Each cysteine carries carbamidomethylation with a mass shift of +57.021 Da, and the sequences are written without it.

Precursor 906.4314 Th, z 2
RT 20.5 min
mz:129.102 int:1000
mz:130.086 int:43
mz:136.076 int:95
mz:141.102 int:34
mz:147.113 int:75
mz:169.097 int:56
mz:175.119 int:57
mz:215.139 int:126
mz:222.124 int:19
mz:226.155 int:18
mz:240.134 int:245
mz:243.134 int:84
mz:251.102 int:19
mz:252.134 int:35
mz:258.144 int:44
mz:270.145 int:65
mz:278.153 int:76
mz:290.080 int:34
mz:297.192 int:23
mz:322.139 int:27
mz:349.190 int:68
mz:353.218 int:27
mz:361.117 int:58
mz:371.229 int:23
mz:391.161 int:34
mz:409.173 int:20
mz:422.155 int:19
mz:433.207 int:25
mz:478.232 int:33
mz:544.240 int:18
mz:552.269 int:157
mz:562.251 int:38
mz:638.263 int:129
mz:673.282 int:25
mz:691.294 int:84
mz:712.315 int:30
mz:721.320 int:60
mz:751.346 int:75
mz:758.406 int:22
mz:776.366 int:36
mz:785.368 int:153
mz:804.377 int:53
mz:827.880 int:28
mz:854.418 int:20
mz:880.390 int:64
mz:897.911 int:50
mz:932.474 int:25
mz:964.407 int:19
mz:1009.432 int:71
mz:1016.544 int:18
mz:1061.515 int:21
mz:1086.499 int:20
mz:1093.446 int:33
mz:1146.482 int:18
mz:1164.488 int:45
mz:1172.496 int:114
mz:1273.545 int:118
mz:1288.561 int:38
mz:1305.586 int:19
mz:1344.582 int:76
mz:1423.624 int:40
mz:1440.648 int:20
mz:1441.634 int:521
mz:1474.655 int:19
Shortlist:
1) LEKPATYEEICQ[Deamidated]AMK 0.99
Theoretical neutral mass: 1810.8481 Da
Explained intensity: 84%
Cleavages seen: 13 of 14
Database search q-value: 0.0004
Protein: Glyceraldehyde-3-phosphate dehydrogenase (gapA, L7VQV2)
Location: 248-262
Taxon: Thermoclostridium stercorarium
Measured neutral mass: 1810.848 Da
Residues the ladder does not order: L1-E2
Interpreted peaks:
- y(1)-18, 129.102
- y(1)-17, 130.086
- imm. Y, 136.076
- PA-28 internal, 141.102
- y(1), 147.113
- PA internal, 169.097
- a(2), 215.139
- KP internal, 226.155
- EK-18 internal, 240.134
- b(2), 243.134
- PAT-18 internal, 252.134
- EK internal, 258.144
- PAT internal, 270.145
- y(2), 278.153
- CQ[Deamidated] internal, 290.080
- KPA internal, 297.192
- y(3), 349.190
- b(3)-18, 353.218
- CQ[Deamidated]A internal, 361.117
- b(3), 371.229
- YEE internal, 422.155
- PATY internal, 433.207
- y(4), 478.232
- PATYE internal, 562.251
- y(5), 638.263
- PATYEE internal, 691.294
- y(12)-18^2+, 712.315
- y(12)^2+, 721.320
- y(6), 751.346
- y(13)-18^2+, 776.366
- y(13)^2+, 785.368
- y(7), 880.390
- p-17^2+, 897.911
- b(8), 932.474
- y(8), 1009.432
- b(9), 1061.515
- y(9), 1172.496
- y(10), 1273.545
- y(11), 1344.582
- y(12)-18, 1423.624
- y(12), 1441.634

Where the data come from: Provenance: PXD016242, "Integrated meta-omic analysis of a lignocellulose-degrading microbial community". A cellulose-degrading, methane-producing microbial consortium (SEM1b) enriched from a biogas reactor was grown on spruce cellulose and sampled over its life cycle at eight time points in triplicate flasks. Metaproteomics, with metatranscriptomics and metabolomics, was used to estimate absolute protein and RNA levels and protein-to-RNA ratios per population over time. enzyme=trypsin. The instrument in this experiment was Q Exactive; ions were fragmented by HCD.